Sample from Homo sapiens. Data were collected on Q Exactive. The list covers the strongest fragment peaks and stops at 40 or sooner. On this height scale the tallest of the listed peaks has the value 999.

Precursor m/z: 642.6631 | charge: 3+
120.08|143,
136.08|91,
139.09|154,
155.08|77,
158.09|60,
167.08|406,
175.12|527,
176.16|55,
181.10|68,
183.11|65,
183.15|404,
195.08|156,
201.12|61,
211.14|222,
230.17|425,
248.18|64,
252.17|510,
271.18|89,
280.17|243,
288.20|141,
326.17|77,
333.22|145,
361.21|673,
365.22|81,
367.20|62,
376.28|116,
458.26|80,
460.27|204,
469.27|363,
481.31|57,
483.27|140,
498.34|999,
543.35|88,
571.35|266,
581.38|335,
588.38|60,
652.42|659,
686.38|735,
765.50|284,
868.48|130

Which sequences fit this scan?
[+229.1629]-MPLDLS[+79.9663]PLAT[+79.9663]PIIR [99%]

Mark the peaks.
498.34 y4
686.38 b4
361.21 b1
652.42 y6-H3PO4
175.12 y1
230.17 cleaved tag
183.15 internal PL-CO
581.38 y5-H3PO4
765.50 y7-H3PO4
571.35 b3
211.14 internal PL
333.22 a1
288.20 y2
868.48 b6-H3PO4
271.18 y2-NH3
543.35 a3
458.26 b2
326.17 internal PLD
158.09 y1-NH3
481.31 y4-NH3